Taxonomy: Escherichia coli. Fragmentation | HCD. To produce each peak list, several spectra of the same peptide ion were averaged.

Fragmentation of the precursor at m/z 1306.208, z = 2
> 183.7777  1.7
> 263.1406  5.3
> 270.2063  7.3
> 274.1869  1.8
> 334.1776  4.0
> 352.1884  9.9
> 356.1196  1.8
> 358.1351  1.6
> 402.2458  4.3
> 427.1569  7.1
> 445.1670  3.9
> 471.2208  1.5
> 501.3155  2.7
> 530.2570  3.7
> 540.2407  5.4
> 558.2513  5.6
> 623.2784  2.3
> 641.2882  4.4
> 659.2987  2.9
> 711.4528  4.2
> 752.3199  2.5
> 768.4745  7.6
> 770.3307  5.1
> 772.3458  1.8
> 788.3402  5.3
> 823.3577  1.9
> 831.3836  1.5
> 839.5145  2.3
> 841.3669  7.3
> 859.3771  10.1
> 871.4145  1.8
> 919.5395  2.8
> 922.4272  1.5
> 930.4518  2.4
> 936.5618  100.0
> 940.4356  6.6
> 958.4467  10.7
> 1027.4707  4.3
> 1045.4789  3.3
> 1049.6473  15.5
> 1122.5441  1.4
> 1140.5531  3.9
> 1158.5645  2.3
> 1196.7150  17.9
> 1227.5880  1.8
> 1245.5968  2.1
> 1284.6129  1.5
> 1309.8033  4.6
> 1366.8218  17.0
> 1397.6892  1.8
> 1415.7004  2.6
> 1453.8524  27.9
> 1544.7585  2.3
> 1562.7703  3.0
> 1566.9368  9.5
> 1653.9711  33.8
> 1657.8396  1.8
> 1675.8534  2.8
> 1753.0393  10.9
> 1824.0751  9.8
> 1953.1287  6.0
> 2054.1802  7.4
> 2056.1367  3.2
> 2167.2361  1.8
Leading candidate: SN[Deamidated]GGGALTEAVSLSGLFIPAGPIVQVR
How sure: 99%
Theoretical neutral mass: 2610.4017 Da; Matched intensity: 89%; Cleavages seen: 19 of 26; Protein: Tail-specific protease (prc, P23865); Species: Escherichia coli; Residues the ladder does not order: S1-A6, P22-I23, V26-R27
Peak assignments:
274.1869 y(2)
402.2458 y(3)
501.3155 y(4)
711.4528 y(6)
768.4745 y(7)
839.5145 y(8)
936.5618 y(9)
1049.6473 y(10)
1196.7150 y(11)
1309.8033 y(12)
1366.8218 y(13)
1453.8524 y(14)
1566.9368 y(15)
1653.9711 y(16)
1753.0393 y(17)
1824.0751 y(18)
1953.1287 y(19)
2054.1802 y(20)
2167.2361 y(21)
445.1670 b(6)
558.2513 b(7)
659.2987 b(8)
788.3402 b(9)
859.3771 b(10)
958.4467 b(11)
1045.4789 b(12)
1158.5645 b(13)
1245.5968 b(14)
1415.7004 b(16)
1562.7703 b(17)
1675.8534 b(18)
919.5395 y(9)-NH3
356.1196 b(5)-H2O
427.1569 b(6)-H2O
540.2407 b(7)-H2O
641.2882 b(8)-H2O
770.3307 b(9)-H2O
841.3669 b(10)-H2O
940.4356 b(11)-H2O
1027.4707 b(12)-H2O
1140.5531 b(13)-H2O
1227.5880 b(14)-H2O
1284.6129 b(15)-H2O
1397.6892 b(16)-H2O
1544.7585 b(17)-H2O
1657.8396 b(18)-H2O
530.2570 a(7)
831.3836 a(10)
930.4518 a(11)